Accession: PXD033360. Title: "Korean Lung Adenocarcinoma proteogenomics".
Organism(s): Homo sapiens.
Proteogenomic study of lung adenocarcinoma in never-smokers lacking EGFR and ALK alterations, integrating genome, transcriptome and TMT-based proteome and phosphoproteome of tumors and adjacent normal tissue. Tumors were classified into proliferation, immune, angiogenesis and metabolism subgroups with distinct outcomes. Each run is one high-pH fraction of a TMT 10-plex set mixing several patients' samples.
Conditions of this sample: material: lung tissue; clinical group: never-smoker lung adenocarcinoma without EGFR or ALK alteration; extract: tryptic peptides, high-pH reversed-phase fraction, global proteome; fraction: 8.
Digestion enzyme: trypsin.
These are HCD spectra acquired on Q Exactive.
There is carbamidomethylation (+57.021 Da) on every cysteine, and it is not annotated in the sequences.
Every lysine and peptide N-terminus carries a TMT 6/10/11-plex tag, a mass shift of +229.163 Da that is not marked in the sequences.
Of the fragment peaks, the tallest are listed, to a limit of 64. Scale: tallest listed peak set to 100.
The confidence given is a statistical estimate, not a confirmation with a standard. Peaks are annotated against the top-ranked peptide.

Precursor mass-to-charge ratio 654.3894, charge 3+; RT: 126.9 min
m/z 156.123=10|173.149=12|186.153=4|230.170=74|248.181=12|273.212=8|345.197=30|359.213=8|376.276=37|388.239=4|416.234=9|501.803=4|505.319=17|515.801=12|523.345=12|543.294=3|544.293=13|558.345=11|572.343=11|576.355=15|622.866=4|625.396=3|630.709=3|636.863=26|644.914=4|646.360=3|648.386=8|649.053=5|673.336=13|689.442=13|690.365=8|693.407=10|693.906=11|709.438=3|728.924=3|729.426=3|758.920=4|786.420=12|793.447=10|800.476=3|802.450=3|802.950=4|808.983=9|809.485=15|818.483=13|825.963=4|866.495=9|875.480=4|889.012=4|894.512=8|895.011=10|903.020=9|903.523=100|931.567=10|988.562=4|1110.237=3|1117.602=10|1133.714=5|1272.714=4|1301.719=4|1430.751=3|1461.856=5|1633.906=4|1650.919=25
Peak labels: 376.276 y1+, 505.319 y2+, 576.355 y3+, 689.442 y4+, 818.483 y5+, 931.567 y6+, 644.914 y7++, 709.438 y8++, 808.983 y10++, 345.197 b1+, 416.234 b2+, 544.293 b3+, 673.336 b4+, 515.801 b5++, 572.343 b6++, 1272.714 b7+, 636.863 b7++, 693.407 b8++, 728.924 b9++, 793.447 b10++, 558.345 y3-H2O+, 800.476 y5-H2O+, 388.239 a2+, 648.386 prec-H2O+++, 230.170 intact tag, 693.906 b8++ M+1, 729.426 b9++ M+1, 809.485 y10++ M+1
Putative IDs:
  DAQEKLELAEK 99%
Mods: only the fixed ones
Precursor mass error: +0.7 ppm
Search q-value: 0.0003
Precursor neutral mass: 1960.146 Da
Order taken from the database: none